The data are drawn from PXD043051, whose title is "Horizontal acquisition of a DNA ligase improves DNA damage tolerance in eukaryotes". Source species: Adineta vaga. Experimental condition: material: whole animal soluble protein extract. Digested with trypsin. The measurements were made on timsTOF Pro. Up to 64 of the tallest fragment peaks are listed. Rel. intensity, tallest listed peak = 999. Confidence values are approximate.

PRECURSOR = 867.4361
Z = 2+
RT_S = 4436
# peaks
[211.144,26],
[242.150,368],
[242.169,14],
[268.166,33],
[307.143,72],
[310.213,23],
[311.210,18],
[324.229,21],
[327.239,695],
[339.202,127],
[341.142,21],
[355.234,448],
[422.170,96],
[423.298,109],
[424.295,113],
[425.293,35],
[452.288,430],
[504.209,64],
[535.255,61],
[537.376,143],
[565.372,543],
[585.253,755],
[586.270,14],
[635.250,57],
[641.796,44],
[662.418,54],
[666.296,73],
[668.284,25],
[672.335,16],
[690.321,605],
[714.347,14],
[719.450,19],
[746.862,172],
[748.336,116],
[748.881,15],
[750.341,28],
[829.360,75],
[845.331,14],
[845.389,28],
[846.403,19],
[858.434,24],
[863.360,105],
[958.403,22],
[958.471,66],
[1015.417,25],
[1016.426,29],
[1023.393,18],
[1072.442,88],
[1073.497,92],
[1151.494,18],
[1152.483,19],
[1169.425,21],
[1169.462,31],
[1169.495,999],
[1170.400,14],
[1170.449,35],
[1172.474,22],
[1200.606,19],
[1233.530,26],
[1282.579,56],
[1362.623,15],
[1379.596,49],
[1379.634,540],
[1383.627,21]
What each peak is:
307.143	y2 +C(cam)K
422.170	y3 +D
535.255	y4 +L
666.296	y5 +M
829.360	y6 +Y
958.403	y7 +E
1015.417	y8 +G
1072.442	y9 +G
1169.495	y10 +P
585.253	y10^2
1282.579	y11 +I
641.796	y11^2
1379.634	y12 +P
690.321	y12^2
746.862	y13^2 +I
242.150	b3 +LGA
355.234	b4 +I
452.288	b5 +P
565.372	b6 +I
662.418	b7 +P
719.450	b8 +G
1151.494	y10-18
327.239	a4
424.295	a5
537.376	a6
858.434	p-18^2
211.144	IP internal
268.166	IPG internal
324.229	IPI internal
339.202	GAIP internal
504.209	PGGEY internal
635.250	PGGEYM internal
1016.426	y8 M+1
Suggested sequence: LGAIPIPGGEYMLDC(cam)K
Probability correct: 99%
Modifications: carbamidomethylation on C15 | Precursor mass error: +2.8 ppm | Cleavages seen: 12 of 15 | Observed mass: 1732.858 Da | Order taken from the database: L1-A3, C15-K16